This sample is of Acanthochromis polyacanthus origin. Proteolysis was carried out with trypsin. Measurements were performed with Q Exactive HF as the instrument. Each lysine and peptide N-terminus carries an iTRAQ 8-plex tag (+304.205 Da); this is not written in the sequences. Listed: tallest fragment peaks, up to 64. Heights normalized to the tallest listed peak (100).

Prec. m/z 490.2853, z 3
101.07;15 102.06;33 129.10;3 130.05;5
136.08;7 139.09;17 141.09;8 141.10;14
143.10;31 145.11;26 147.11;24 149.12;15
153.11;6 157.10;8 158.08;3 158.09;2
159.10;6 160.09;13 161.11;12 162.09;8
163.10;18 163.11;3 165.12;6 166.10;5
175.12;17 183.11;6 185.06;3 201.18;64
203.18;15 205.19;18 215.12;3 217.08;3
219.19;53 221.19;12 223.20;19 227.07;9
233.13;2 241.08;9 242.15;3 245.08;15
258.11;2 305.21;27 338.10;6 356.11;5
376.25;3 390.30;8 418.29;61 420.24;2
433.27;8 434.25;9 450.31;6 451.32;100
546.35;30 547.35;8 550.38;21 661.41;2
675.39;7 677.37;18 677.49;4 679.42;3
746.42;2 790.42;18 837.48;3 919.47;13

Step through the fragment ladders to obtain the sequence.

Precursor (3+) at m/z 490.2853: neutral mass 1467.834 Da.

y-ion series, C-terminus onward, starting at 19.018 (water plus a proton):
y1 451.32: +432.30 = K(+304.21)
y2 550.38: +99.06 = V
y3 679.42: +129.04 = E
How far from the last y ion to MH+? 789.42 = unidentified residues

b ladder (N-terminus first), start = proton (1.007):
b1 418.29: +417.28 = L/I with the terminal +304.21
b2 546.35: +128.06 = Q
b3 675.39: +129.04 = E
b4 790.42: +115.03 = D
b5 919.47: +129.05 = E
Delta mass, final b ion to full peptide (MH+ minus water): 531.36 = a gap that may be K(+304.21) + V (this step gives no order)

Spectrum assigned to LQEDEVK (calc. 1467.839 Da). The mass differences alone cannot distinguish L from I.

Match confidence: 99%
Annotation:
101.07  Imm-Q
102.06  Imm-E
305.21  whole tag
390.30  a1
418.29  b1
451.32  y1
546.35  b2
550.38  y2
675.39  b3
679.42  y3
790.42  b4
919.47  b5